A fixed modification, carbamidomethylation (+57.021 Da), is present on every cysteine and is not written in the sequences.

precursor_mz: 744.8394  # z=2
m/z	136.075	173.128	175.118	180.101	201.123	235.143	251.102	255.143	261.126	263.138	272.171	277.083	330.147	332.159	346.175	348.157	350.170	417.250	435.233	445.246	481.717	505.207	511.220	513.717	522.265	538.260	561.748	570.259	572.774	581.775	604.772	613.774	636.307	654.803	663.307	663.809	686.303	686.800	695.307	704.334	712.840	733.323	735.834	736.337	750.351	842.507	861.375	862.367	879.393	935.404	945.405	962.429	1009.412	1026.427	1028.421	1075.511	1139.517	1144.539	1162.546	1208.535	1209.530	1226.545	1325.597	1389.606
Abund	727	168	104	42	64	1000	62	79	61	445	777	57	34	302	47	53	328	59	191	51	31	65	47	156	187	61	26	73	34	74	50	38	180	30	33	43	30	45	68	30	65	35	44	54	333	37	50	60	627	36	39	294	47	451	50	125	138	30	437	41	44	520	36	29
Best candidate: VYSLM(ox)ENNSYPR
Probability: 99%
Modified residues: oxidation on M5
Matched intensity: 95%
From protein: Regulator of G-protein signaling 2 (RGS2, P41220)
Species: Homo sapiens
Assignments:
235.143  a(2)
272.171  y(2)
136.075  imm. Y
879.393  y(7)
1226.545  y(10)
1026.427  y(8)
263.138  b(2)
1162.546  y(10)-CH4SO
750.351  y(6)
350.170  b(3)
332.159  b(3)-H2O
962.429  y(8)-CH4SO
435.233  y(3)
522.265  y(4)
636.307  y(5)
173.128  SL-CO internal
513.717  y(8)²⁺
1139.517  y(9)
1075.511  y(9)-CH4SO
175.118  y(1)
255.143  y(2)-NH3
581.775  y(10)-CH4SO²⁺
570.259  y(9)²⁺
695.307  y(11)²⁺
712.840  parent-CH4SO²⁺
505.207  y(8)-NH3²⁺
201.123  SL internal
251.102  YS internal
538.260  y(9)-CH4SO²⁺
261.126  LM(ox) internal
862.367  y(7)-NH3
277.083  M(ox)E internal
736.337  parent-H2O²⁺+i
348.157  SLM(ox) internal
445.246  b(4)-H2O
604.772  y(10)-H2O²⁺
861.375  y(7)-H2O
511.220  YSLM(ox) internal
686.800  y(11)-NH3²⁺
735.834  parent-H2O²⁺
1209.530  y(10)-H2O+i
663.809  y(11)-CH4SO²⁺+i
1208.535  y(10)-H2O
613.774  y(10)²⁺
733.323  y(6)-NH3
330.147  SLM(ox)-H2O internal
663.307  y(11)-CH4SO²⁺
481.717  y(8)-CH4SO²⁺
686.303  y(11)-H2O²⁺
1389.606  y(11)
561.748  y(9)-NH3²⁺

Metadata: The sample was sourced from Homo sapiens. The protease used was trypsin. Fragmented using HCD.